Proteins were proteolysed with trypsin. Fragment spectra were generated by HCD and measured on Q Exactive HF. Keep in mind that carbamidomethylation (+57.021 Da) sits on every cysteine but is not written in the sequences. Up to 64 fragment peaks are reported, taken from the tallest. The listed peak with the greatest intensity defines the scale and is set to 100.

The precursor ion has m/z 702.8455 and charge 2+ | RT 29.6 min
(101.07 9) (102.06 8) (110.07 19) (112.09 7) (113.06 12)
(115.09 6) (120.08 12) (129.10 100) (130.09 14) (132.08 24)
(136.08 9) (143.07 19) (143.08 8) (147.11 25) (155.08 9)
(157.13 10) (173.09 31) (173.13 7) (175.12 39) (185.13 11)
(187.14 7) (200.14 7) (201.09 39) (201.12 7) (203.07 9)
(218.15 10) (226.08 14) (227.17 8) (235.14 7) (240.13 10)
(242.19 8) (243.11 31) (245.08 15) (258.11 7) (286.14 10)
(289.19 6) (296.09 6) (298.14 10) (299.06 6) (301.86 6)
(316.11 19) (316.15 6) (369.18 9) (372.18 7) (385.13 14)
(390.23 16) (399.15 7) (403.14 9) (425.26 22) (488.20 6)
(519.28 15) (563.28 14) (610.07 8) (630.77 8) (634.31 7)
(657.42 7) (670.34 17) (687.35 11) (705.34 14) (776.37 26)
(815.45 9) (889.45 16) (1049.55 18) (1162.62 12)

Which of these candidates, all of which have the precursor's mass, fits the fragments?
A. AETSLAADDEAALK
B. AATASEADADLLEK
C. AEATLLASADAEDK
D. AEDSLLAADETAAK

AEDSLLAADETAAK (D).

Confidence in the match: high
Fragment annotation:
m/z 147.11: y1
m/z 218.15: y2
m/z 289.19: y3
m/z 390.23: y4
m/z 519.28: y5
m/z 634.31: y6
m/z 705.34: y7
m/z 776.37: y8
m/z 889.45: y9
m/z 201.09: b2
m/z 316.11: b3
m/z 403.14: b4
m/z 129.10: y1-H2O
m/z 130.09: y1-NH3
m/z 200.14: y2-H2O
m/z 201.12: y2-NH3
m/z 385.13: b4-H2O
m/z 173.09: a2
m/z 258.11: AAD internal
m/z 298.14: DSL-H2O internal
m/z 316.15: DSL internal
m/z 102.06: imm(E)